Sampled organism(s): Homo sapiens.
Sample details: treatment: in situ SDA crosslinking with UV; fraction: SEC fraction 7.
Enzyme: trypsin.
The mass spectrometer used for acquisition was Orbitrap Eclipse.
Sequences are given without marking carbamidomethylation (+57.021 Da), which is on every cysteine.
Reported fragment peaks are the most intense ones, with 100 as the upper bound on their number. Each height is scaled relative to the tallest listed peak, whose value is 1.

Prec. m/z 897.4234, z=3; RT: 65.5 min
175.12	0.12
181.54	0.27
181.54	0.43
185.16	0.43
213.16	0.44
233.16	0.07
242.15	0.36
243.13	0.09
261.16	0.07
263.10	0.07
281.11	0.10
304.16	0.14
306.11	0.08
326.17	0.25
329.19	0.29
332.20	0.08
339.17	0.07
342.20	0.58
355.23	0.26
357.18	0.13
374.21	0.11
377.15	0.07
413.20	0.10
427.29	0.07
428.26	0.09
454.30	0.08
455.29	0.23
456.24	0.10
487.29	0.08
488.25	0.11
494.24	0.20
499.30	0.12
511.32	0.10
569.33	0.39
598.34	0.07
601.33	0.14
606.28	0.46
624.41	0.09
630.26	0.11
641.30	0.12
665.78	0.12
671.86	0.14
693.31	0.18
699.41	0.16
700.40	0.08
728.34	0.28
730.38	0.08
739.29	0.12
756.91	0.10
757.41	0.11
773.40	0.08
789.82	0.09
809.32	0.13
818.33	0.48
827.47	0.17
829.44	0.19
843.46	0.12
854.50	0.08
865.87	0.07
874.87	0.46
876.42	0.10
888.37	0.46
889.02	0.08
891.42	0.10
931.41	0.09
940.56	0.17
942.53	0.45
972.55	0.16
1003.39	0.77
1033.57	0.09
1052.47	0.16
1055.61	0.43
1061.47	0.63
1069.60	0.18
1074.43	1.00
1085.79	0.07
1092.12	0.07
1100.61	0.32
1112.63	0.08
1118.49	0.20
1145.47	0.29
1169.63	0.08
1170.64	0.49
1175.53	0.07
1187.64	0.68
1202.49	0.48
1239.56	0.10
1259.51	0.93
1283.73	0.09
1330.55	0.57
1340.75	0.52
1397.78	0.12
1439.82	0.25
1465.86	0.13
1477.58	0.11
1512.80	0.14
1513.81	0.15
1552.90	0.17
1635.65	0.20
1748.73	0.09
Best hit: VIEINPYLLGTM[Oxidation]AGGAADCSFW[Trp->Kynurenin]ER
P(correct): 0.90
Mods: oxidation on M12 and oxidation to kynurenine on W22; Bond coverage: 21 of 23; Protein: Proteasome subunit beta type-5 (PSMB5, P28074); Protein's organism: Homo sapiens; Observed mass: 2689.248 Da
Labelled peaks: {"175.12": "y1", "185.16": "a2", "213.16": "b2", "243.13": "internal-IE", "304.16": "y2", "306.11": "internal-GTM[Oxidation]", "339.17": "internal-EIN-H2O", "342.20": "b3", "357.18": "internal-EIN", "374.21": "internal-PYL", "377.15": "internal-GTM[Oxidation]A", "427.29": "a4", "455.29": "b4", "487.29": "internal-PYLL", "488.25": "internal-INPY", "494.24": "y3", "569.33": "b5", "630.26": "y11 2+", "641.30": "y4", "665.78": "y12 2+", "728.34": "y5", "739.29": "y13 2+", "789.82": "y14 2+", "809.32": "y15-H2O 2+", "818.33": "y15 2+", "829.44": "b7", "865.87": "y16-H2O 2+", "874.87": "y16 2+", "888.37": "y6", "891.42": "prec-H2O 3+", "931.41": "y17 2+", "942.53": "b8", "1003.39": "y7", "1052.47": "y19-H2O 2+", "1055.61": "b9", "1061.47": "y19 2+", "1074.43": "y8", "1112.63": "b10", "1118.49": "y20 2+", "1145.47": "y9", "1202.49": "y10", "1239.56": "y22 2+", "1259.51": "y11", "1330.55": "y12", "1477.58": "y13", "1635.65": "y15", "1748.73": "y16"}